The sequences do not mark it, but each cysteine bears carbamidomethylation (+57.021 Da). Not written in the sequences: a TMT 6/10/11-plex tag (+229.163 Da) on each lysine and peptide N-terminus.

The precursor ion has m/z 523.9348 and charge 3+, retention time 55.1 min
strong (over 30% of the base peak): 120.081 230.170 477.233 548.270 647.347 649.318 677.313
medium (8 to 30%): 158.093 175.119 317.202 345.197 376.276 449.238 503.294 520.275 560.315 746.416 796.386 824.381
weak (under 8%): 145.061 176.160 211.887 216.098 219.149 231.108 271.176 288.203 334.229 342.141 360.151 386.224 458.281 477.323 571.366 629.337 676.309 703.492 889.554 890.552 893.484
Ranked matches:
1. SCAEFVSGSQLR 99%
Modifications: only the fixed ones
Intensity explained: 86%
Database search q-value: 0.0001
Source protein: ATP synthase peripheral stalk subunit d, mitochondrial (Atp5pd, Q9DCX2)
Location: 100-111
Protein's organism: Mus musculus
Precursor neutral mass: 1568.783 Da
Residues whose order the peaks leave open: S9-Q10
Peak assignments: F immonium = 120.081 | internal-SG = 145.061 | y1-NH3 = 158.093 | y1 = 175.119 | internal-SQ = 216.098 | cleaved tag = 230.170 | y2-NH3 = 271.176 | y2 = 288.203 | b1 = 317.202 | internal-SGSQ = 360.151 | a2 = 449.238 | b2 = 477.233 | y4 = 503.294 | a3 = 520.275 | b3 = 548.270 | y5 = 560.315 | y6-H2O = 629.337 | y6 = 647.347 | a4 = 649.318 | b4 = 677.313 | y7 = 746.416 | a5 = 796.386 | b5 = 824.381 | y8 = 893.484

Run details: Sample species: Mus musculus. Digest: trypsin. Analysis was carried out on Q Exactive HF.